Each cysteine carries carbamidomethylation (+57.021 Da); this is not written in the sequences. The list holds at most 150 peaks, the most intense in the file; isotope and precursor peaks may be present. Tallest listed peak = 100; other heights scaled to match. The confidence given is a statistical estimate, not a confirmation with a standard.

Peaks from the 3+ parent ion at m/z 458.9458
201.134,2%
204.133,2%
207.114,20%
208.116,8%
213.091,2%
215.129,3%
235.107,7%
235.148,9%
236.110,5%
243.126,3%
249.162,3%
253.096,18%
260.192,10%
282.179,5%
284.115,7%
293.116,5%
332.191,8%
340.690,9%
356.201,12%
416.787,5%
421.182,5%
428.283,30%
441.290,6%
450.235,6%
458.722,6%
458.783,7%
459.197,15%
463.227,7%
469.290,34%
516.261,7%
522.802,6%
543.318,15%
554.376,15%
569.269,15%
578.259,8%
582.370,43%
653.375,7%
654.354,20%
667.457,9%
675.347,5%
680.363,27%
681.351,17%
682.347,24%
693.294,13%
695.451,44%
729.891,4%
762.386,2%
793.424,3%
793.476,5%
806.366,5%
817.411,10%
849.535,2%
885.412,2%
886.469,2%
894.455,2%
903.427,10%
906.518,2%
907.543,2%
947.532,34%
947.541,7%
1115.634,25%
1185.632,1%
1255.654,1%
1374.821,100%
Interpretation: RQAILLHDPAIK, 0.99
Chemical formula: C62H107N19O16
Theoretical neutral mass: 1373.8143 Da
Mass error: +0.9 ppm
Backbone bonds with an ion: 8 of 11
Precursor neutral mass: 1373.816 Da
Matched peaks: y2 260.192; y4 428.283; y5 543.318; y6 680.363; y6++ 340.690; b3 356.201; b4 469.290; b4++ 235.148; b5 582.370; b6 695.451; b8 947.541; b9++ 522.802; b10 1115.634; a4 441.290; a5 554.376; a6 667.457; prec 1374.821; PAI internal 282.179; HDPA internal 421.182; LHDP internal 463.227

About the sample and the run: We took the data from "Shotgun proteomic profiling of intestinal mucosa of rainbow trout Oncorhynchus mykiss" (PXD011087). Organism of origin: Oncorhynchus mykiss. Experimental condition: material: posterior intestinal mucosa; treatment: Yersinia ruckeri biotype 1 (CSF007-82) bath exposure; time: 3 days post exposure; extract: FASP tryptic digest. Digested with trypsin. Which instrument? TripleTOF 5600.